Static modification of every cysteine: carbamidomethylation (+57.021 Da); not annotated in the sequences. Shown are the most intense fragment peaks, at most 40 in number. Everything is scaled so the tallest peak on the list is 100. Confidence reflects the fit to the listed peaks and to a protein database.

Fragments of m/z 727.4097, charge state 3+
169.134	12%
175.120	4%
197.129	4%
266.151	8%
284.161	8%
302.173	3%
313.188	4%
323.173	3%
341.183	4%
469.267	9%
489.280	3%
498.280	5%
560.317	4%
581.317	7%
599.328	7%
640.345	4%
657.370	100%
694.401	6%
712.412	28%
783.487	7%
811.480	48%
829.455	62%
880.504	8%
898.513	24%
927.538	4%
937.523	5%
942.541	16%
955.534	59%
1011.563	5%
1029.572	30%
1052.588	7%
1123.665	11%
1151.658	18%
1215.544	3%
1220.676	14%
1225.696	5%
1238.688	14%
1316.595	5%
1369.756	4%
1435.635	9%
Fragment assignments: 169.134 [PV-CO internal]; 175.120 [y1+]; 197.129 [PV internal]; 266.151 [PVS-H2O internal]; 284.161 [PVS internal]; 302.173 [SLT internal]; 341.183 [VSGP internal]; 469.267 [b10-H2O++]; 489.280 [y4+]; 498.280 [b5+]; 560.317 [y5+]; 581.317 [b6-H2O+]; 599.328 [b6+]; 640.345 [y6-NH3+]; 657.370 [y6+]; 694.401 [b7-H2O+]; 712.412 [b7+]; 783.487 [a8+]; 811.480 [b8+]; 829.455 [y8+]; 880.504 [b9-H2O+]; 898.513 [b9+]; 927.538 [a10+]; 937.523 [b10-H2O+]; 942.541 [y9+]; 955.534 [b10+]; 1011.563 [y10-H2O+]; 1029.572 [y10+]; 1052.588 [b11+]; 1123.665 [a12+]; 1151.658 [b12+]; 1220.676 [b13-H2O+]; 1225.696 [y12+]; 1238.688 [b13+]; 1369.756 [y14+]
Putative peptide: RGANVTLVSGPVSLTAPASVQR
Confidence: high, 99%
Alternative assignments: none
Modifications: none; Molecular formula: C93H162N30O30; Precursor mass error: -0.0 ppm; Backbone bonds with an ion: 14 of 21; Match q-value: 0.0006; Protein match: Coenzyme A biosynthesis bifunctional protein CoaBC (coaBC, A0A7H8ULM1)

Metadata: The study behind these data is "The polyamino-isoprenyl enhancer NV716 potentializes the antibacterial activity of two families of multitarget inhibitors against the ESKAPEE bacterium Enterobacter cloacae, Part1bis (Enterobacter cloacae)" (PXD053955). The material is from Enterobacter cloacae. Recorded for this sample: strain: ATCC 23355; material: cell lysate; extract: streptavidin enrichment of click-labelled proteins. The protease used was trypsin. Acquired on Q Exactive Plus. These are deconvoluted peaks, so an ion of higher charge, the precursor included, can appear at its 1+ m/z.